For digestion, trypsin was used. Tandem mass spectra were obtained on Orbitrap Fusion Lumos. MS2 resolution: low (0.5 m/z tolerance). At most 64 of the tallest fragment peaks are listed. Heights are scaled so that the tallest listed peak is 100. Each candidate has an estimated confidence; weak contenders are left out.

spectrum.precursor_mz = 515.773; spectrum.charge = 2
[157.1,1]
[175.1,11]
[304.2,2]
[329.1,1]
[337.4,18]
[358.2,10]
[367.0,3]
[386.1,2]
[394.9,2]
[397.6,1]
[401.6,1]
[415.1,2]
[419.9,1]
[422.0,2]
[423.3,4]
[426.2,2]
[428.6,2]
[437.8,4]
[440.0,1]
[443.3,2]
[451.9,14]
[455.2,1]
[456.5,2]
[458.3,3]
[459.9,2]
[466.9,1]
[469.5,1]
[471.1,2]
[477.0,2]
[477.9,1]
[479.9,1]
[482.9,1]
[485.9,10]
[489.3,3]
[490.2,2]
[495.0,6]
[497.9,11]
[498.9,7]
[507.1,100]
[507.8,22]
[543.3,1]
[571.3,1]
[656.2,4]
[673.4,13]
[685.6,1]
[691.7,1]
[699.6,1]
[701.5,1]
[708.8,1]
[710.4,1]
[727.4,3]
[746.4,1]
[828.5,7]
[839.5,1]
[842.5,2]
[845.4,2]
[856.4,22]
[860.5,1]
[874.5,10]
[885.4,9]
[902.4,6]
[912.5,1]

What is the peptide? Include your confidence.
KGGDNVRER
Match confidence: near certain

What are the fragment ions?
175.1	y1
304.2	y2
673.4	y5
337.4	y5^2
423.3	y7^2
902.4	y8
451.9	y8^2
358.2	b4
727.4	b7
856.4	b8
885.4	y8-NH3
507.1	prec-H2O^2